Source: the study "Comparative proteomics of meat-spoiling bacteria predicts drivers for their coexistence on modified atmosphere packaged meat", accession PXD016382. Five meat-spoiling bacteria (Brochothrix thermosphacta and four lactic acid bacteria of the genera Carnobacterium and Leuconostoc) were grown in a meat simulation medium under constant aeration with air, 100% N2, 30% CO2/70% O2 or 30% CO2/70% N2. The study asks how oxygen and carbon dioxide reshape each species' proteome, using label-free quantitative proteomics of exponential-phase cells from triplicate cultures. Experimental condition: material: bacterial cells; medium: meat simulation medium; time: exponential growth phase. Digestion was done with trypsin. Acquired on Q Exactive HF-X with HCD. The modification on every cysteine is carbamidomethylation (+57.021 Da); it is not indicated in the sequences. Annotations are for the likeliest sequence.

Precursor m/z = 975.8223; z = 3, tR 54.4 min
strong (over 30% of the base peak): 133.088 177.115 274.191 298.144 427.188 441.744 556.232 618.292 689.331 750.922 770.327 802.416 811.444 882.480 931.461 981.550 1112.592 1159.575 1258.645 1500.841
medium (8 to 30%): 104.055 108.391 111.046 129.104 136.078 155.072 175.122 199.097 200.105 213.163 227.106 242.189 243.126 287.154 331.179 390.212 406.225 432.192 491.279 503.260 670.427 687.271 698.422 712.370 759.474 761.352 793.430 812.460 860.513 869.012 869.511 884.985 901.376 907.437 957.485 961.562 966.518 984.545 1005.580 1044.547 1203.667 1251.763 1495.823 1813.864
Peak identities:
y1: 175.122
y2: 274.191
y4: 503.260
y5: 618.292
y6: 689.331
y7: 802.416
y8: 931.461
y9: 1044.547
y10: 1159.575
y11: 1258.645
y16: 1813.864
y16(2+): 907.437
b7: 712.370
b8: 811.444
b8(2+): 406.225
b9: 882.480
b9(2+): 441.744
b10: 981.550
b10(2+): 491.279
b11: 1112.592
b8-H2O: 793.430
internal-PE: 227.106
internal-PEA: 298.144
internal-PEAE: 427.188
internal-PEAEE: 556.232
M immonium: 104.055
Likeliest peptide: IHTSTATVAVMPEAEEVDIEIADNDVR
Est. probability: 99%
PTMs: none | Monoisotopic mass: 2924.4073 Da | Precursor mass error: +12.9 ppm | Backbone bonds with an ion: 15 of 26 | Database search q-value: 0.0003 | Measured neutral mass: 2924.445 Da
Likely also present: QASYPSLNQTPIFISAGR [z=2] - b2 200.105, y4 390.212, y8 860.513, y9 961.562, y11 1203.667, y14 1500.841